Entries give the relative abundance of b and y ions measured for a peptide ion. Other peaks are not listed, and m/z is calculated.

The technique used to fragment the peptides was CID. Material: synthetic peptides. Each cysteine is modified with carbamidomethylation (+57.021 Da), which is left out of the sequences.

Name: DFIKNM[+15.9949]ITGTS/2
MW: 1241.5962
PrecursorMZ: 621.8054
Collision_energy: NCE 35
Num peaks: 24
207.098 5 y2
263.103 34 b2
264.119 11 y3
365.167 32 y4
376.187 37 b3
383.184 1 b6²⁺
434.216 1 y8²⁺
439.726 3 b7²⁺
478.251 14 y5
490.250 41 b8²⁺
490.758 41 y9²⁺
504.282 16 b4
518.760 12 b9²⁺
564.292 8 y10²⁺
569.284 100 b10²⁺
618.325 1 b5
739.329 37 y7
765.360 15 b6
867.424 75 y8
878.444 90 b7
979.492 52 b8
980.508 58 y9
1036.513 18 b9
1137.561 1 b10

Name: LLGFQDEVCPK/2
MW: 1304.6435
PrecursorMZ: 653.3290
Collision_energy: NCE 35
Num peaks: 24
227.175 13 b2
244.166 12 y2
284.197 8 b3
316.657 1 y5²⁺
374.171 1 y6²⁺
404.196 33 y3
431.265 6 b4
438.200 7 y7²⁺
503.265 13 y4
511.734 5 y8²⁺
540.245 12 y9²⁺
559.324 7 b5
596.787 26 y10²⁺
632.307 12 y5
674.351 4 b6
747.334 39 y6
803.393 4 b7
875.393 44 y7
902.462 12 b8
1022.461 12 y8
1062.492 13 b9
1079.483 100 y9
1159.545 1 b10
1192.567 1 y10

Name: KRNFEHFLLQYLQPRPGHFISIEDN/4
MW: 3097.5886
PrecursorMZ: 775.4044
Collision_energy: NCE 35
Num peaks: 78
225.791 1 b5³⁺
248.088 3 y2
271.477 1 b6³⁺
285.203 2 b2
320.500 1 b7³⁺
338.182 2 b5²⁺
358.194 2 b8³⁺
377.130 6 y3
399.246 2 b3
406.712 13 b6²⁺
438.575 2 b10³⁺
461.233 1 y12³⁺
480.246 29 b7²⁺
487.733 3 y8²⁺
490.214 4 y4
492.930 1 b11³⁺
516.243 1 y9²⁺
530.624 6 b12³⁺
536.788 28 b8²⁺
541.614 1 y14³⁺
546.315 2 b4
573.311 3 b13³⁺
577.246 9 y5
593.330 22 b9²⁺
605.662 3 b14³⁺
638.655 3 y16³⁺
657.359 36 b10²⁺
657.695 36 b15³⁺
675.357 10 b5
676.350 5 y17³⁺
690.046 8 b16³⁺
690.330 8 y6
691.347 6 y12²⁺
709.053 11 b17³⁺
714.044 57 y18³⁺
738.891 35 b11²⁺
754.740 63 b18³⁺
755.376 63 y13²⁺
763.067 17 y19³⁺
795.433 35 b12²⁺
803.762 66 b19³⁺
808.753 4 y20³⁺
811.918 6 y14²⁺
812.416 14 b6
837.399 7 y7
841.457 100 b20³⁺
859.462 54 b13²⁺
893.450 15 y15²⁺
900.790 4 y22³⁺
938.805 3 y23³⁺
957.479 17 y16²⁺
959.485 5 b7
974.458 9 y8
986.039 8 b15²⁺
989.519 45 b24³⁺
1014.021 27 y17²⁺
1031.479 24 y9
1063.076 9 b17²⁺
1070.563 20 y18²⁺
1072.569 3 b8
1128.532 4 y10
1131.606 8 b18²⁺
1144.097 8 y19²⁺
1185.653 2 b9
1212.627 1 y20²⁺
1261.682 1 b20²⁺
1284.633 1 y11
1305.198 1 b21²⁺
1313.711 1 b10
1350.682 1 y22²⁺
1361.740 1 b22²⁺
1381.686 4 y12
1407.703 1 y23²⁺
1476.775 1 b11
1509.745 1 y13
1589.859 1 b12
1717.917 1 b13
1785.892 1 y15

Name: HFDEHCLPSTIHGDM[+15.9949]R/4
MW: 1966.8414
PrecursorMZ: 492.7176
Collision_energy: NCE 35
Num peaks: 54
143.071 1 b2²⁺
175.119 1 y1
211.092 1 y5³⁺
219.094 1 y3²⁺
222.759 1 b5³⁺
248.787 3 y6³⁺
276.103 1 b6³⁺
282.469 1 y7³⁺
285.135 5 b2
311.480 1 y8³⁺
313.797 1 b7³⁺
316.134 16 y5²⁺
322.154 46 y2
333.635 14 b5²⁺
343.831 2 y9³⁺
372.677 1 y6²⁺
375.159 1 b9³⁺
381.526 1 y10³⁺
400.162 44 b3
408.842 2 b10³⁺
413.650 30 b6²⁺
423.200 2 y7²⁺
434.869 3 y11³⁺
437.181 2 y3
466.716 2 y8²⁺
470.193 26 b7²⁺
480.555 9 y12³⁺
511.230 2 b13³⁺
515.243 36 y9²⁺
523.570 33 y13³⁺
529.204 8 b4
549.572 100 b14³⁺
561.912 5 y14³⁺
562.235 5 b9²⁺
571.785 12 y10²⁺
610.935 26 y15³⁺
612.759 11 b10²⁺
631.262 12 y5
651.800 22 y11²⁺
666.263 8 b5
669.301 7 b11²⁺
720.330 1 y12²⁺
744.346 1 y6
766.341 1 b13²⁺
784.851 1 y13²⁺
826.294 1 b6
842.364 1 y14²⁺
845.393 1 y7
897.372 1 b15²⁺
932.425 1 y8
939.378 3 b7
1029.478 2 y9
1036.431 1 b8
1224.510 1 b10

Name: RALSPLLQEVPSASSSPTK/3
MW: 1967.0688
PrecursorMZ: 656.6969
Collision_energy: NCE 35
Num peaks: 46
228.146 1 b2
248.160 1 y2
260.142 1 y5²⁺
263.161 1 b5²⁺
319.703 1 b6²⁺
339.177 1 y7²⁺
341.230 1 b3
345.213 3 y3
376.245 5 b7²⁺
382.693 1 y8²⁺
428.262 2 b4
431.219 34 y9²⁺
432.245 9 y4
440.274 5 b8²⁺
480.753 6 y10²⁺
504.795 41 b9²⁺
519.277 2 y5
525.314 1 b5
554.330 68 b10²⁺
602.856 2 b11²⁺
606.309 5 y6
609.304 5 y12²⁺
638.398 9 b6
646.372 2 b12²⁺
677.346 3 y7
681.891 4 b13²⁺
722.388 1 y14²⁺
725.407 3 b14²⁺
751.482 8 b7
764.378 3 y8
768.923 7 b15²⁺
770.914 1 y15²⁺
812.439 6 b16²⁺
814.430 1 y16²⁺
861.431 100 y9
879.541 3 b8
906.491 1 y18²⁺
911.489 2 b18²⁺
960.500 8 y10
1008.584 10 b9
1089.542 4 y11
1107.652 10 b10
1204.705 1 b11
1217.601 1 y12
1330.685 1 y13
1443.769 1 y14

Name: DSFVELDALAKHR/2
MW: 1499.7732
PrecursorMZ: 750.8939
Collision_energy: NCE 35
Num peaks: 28
312.178 31 y2
348.219 2 y6²⁺
350.135 16 b3
405.733 1 y7²⁺
440.273 24 y3
449.203 12 b4
462.275 5 y8²⁺
511.310 45 y4
526.796 16 y9²⁺
576.330 31 y10²⁺
578.246 16 b5
595.309 1 b11²⁺
624.394 31 y5
649.864 29 y11²⁺
691.330 11 b6
693.380 78 y12²⁺
695.431 100 y6
806.357 11 b7
810.458 75 y7
877.394 15 b8
923.542 73 y8
990.478 14 b9
1052.585 84 y9
1061.515 13 b10
1151.653 15 y10
1189.610 1 b11
1298.722 1 y11
1326.669 1 b12

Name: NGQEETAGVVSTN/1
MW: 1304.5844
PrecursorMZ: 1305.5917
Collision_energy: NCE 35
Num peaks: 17
420.209 1 y4
429.173 1 b4
558.215 3 b5
576.299 4 y6
647.336 6 y7
659.263 2 b6
730.300 12 b7
748.384 8 y8
787.322 7 b8
877.426 4 y9
886.390 59 b9
985.458 100 b10
1006.469 4 y10
1072.491 17 b11
1134.527 1 y11
1173.538 24 b12
1191.549 7 y12